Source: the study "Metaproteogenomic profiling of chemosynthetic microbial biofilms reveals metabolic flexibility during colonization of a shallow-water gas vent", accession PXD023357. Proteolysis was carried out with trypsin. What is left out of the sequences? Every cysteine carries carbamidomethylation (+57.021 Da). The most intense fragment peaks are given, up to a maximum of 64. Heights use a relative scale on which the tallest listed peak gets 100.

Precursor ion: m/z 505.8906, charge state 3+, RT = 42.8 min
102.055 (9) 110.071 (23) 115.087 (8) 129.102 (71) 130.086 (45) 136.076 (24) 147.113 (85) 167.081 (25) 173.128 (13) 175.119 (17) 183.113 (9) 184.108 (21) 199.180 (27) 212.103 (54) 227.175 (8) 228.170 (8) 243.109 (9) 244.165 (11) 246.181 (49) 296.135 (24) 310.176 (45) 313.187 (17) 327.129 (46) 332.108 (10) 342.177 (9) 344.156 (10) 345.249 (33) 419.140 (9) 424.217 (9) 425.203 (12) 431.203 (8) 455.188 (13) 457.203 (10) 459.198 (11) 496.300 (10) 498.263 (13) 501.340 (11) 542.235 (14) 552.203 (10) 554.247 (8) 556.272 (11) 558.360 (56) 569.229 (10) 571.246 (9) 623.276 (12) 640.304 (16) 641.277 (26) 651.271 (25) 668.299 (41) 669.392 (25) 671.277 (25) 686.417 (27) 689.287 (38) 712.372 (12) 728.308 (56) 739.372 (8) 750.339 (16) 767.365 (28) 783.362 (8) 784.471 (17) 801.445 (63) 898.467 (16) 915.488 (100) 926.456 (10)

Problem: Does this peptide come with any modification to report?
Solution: The answer is no.

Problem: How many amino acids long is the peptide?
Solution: The peptide is 13 residues long.

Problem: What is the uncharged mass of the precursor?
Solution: 1514.650 Da, from (m/z − 1.00728) × 3.

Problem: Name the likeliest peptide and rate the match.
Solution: TGHYTEVSSEDYK
Conf.: 99%

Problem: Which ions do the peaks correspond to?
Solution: 147.11 -> y1, 129.10 -> y1-H2O, 728.31 -> y6, 310.18 -> y2, 130.09 -> y1-NH3, 689.29 -> b6, 641.28 -> y5, 671.28 -> b6-H2O, 136.08 -> Y immonium, 296.14 -> b3, 110.07 -> H immonium, 542.24 -> b5-H2O, 425.20 -> y3, 459.20 -> b4, 332.11 -> int SED, 419.14 -> int SSED, 102.06 -> E immonium, 554.25 -> y4, 431.20 -> a4

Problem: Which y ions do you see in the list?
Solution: y1, y2, y3, y4, y5 and y6.

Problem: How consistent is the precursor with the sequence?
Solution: The computed m/z is 505.8914; the error is therefore -1.7 ppm.